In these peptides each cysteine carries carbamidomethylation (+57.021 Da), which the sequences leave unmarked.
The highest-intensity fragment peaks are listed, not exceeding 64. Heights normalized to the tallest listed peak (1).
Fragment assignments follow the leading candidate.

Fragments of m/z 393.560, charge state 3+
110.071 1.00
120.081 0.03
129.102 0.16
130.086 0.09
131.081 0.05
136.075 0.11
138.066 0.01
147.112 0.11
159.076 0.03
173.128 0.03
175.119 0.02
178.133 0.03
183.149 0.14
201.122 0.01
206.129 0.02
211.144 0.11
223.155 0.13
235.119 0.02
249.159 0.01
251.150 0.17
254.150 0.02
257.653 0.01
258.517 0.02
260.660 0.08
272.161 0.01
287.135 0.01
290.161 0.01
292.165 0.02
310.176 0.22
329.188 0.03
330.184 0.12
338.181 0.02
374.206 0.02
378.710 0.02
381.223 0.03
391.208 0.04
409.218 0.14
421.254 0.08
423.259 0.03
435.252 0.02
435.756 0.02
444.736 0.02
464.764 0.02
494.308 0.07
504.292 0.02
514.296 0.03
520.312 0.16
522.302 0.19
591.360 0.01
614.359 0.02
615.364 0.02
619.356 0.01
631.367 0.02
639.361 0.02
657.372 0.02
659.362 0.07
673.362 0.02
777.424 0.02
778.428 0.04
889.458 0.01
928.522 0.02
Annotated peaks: 147.112 = y1 | 310.176 = y2 | 423.259 = y3 | 520.312 = y4 | 260.660 = y4^2+ | 657.372 = y5 | 329.188 = y5^2+ | 928.522 = y8 | 464.764 = y8^2+ | 251.150 = b2 | 338.181 = b3 | 409.218 = b4 | 522.302 = b5 | 659.362 = b6 | 330.184 = b6^2+ | 378.710 = b7^2+ | 435.252 = b8^2+ | 129.102 = y1-H2O | 130.086 = y1-NH3 | 292.165 = y2-H2O | 391.208 = b4-H2O | 504.292 = b5-H2O | 223.155 = a2 | 381.223 = a4 | 494.308 = a5 | 631.367 = a6 | 131.081 = SA-CO internal | 159.076 = SA internal | 173.128 = LS-CO internal | 183.149 = PI-CO internal | 201.122 = LS internal | 211.144 = PI internal | 235.119 = HP internal | 254.150 = LSA-H2O internal | 272.161 = LSA internal | 374.206 = PIY internal | 110.071 = imm. H | 136.075 = imm. Y
Candidates: {"HLSALHPIYK": "confident, 99%"}
PTMs: none
Molecular formula: C56H87N15O13
Calculated mass: 1177.6608 Da
Backbone bonds with an ion: 8 of 9
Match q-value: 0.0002

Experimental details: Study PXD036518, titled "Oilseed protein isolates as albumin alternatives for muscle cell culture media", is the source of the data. Conditions of this sample: organism: Glycine max; material: soybean protein isolate; extract: alkaline extraction, acid precipitation, soluble at pH 7.2, ultrafiltration 3 kDa. The digestion used trypsin. How were the spectra acquired? On Orbitrap Exploris 480, using HCD.